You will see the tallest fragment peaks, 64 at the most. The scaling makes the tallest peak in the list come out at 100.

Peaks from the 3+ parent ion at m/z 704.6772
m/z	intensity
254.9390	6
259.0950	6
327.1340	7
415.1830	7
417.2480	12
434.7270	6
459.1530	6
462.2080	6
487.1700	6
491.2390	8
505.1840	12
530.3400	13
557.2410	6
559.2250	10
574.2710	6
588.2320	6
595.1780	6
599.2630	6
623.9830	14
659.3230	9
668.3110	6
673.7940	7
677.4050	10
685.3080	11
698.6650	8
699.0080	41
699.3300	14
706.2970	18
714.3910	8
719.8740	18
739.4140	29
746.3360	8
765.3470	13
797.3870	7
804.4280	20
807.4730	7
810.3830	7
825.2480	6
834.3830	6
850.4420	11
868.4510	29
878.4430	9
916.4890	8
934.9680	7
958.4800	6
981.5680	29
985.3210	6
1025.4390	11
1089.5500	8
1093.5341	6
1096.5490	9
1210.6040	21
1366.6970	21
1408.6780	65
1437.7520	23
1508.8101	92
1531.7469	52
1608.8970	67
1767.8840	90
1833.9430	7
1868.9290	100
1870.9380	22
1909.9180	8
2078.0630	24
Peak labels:
| m/z | ion |
|---|---|
| 1868.9290 | y17 |
| 1767.8840 | y16 |
| 699.0080 | precursor-NH3+++ |
| 868.4510 | y7 |
| 739.4140 | y6 |
| 1437.7520 | y13 |
| 1366.6970 | y12 |
| 1210.6040 | y10 |
| 804.4280 | y15++ |
| 505.1840 | b4 |
| 850.4420 | y7-H2O |
| 1096.5490 | y9 |
| 698.6650 | precursor-H2O+++ |
| 934.9680 | y17++ |
| 327.1340 | b3-H2O |
| 487.1700 | b4-H2O |
| 434.7270 | y7++ |
Peptide: DQTC(+57.02)VAAGVNDIELQVDHK, almost certain, 99%
Formula: C87H142N26O33S | Theoretical neutral mass: 2110.9953 Da | Mass error: +6.8 ppm | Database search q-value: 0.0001

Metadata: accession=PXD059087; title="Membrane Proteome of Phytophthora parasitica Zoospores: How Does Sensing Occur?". The biological source of the sample is Phytophthora nicotianae. Recorded for this sample: material: zoospore flagella membrane fraction; time: zoospore stage; medium: V8 liquid medium, then 2% water agar for 7 days, zoospores released in water; extract: membrane-enriched (Mem-PER), SDS-PAGE gel band in-gel tryptic digest. Enzyme: trypsin. Instrument = timsTOF Pro.